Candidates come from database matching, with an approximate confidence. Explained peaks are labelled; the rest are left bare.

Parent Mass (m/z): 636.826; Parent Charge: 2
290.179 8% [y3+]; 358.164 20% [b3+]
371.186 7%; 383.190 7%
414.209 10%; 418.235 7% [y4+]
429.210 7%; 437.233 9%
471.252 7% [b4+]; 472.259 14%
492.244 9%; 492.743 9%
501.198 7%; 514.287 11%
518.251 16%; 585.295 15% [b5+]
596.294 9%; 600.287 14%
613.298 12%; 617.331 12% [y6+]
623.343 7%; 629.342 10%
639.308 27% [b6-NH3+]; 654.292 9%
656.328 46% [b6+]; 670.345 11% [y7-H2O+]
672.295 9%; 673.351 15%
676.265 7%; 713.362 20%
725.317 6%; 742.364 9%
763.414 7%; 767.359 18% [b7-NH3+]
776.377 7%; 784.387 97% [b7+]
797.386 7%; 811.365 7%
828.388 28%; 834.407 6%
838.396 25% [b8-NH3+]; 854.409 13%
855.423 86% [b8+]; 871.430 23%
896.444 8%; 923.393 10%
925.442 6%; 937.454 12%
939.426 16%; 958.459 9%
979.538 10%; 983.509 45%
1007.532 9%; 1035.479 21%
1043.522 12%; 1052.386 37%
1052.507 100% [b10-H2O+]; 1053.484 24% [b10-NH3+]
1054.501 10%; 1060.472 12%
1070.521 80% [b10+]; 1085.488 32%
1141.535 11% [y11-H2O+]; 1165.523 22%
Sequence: IEDLNAQAQSLA 0.99
Modifications: none
Calculated mass: 1271.6357 Da
Intensity explained: 49%
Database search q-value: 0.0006
Observed mass: 1271.637 Da
Peptide ends: one end was not made by the enzyme
Residues the ladder does not order: I1-D3, L11-A12

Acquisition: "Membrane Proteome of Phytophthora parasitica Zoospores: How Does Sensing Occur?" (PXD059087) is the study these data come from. Organism(s): Phytophthora nicotianae. The study asks which membrane proteins of Phytophthora parasitica zoospores could mediate environmental sensing, and whether they are polarized between flagella and cell body. Flagella and cell bodies were separated by vortexing, enriched for membrane proteins, gel-fractionated into bands and analysed by label-free LC-MS/MS in four biological replicates per fraction. Sample details: material: zoospore flagella membrane fraction; time: zoospore stage; medium: V8 liquid medium, then 2% water agar for 7 days, zoospores released in water; extract: membrane-enriched (Mem-PER), SDS-PAGE gel band in-gel tryptic digest. Cleaved with trypsin. The data come from timsTOF Pro.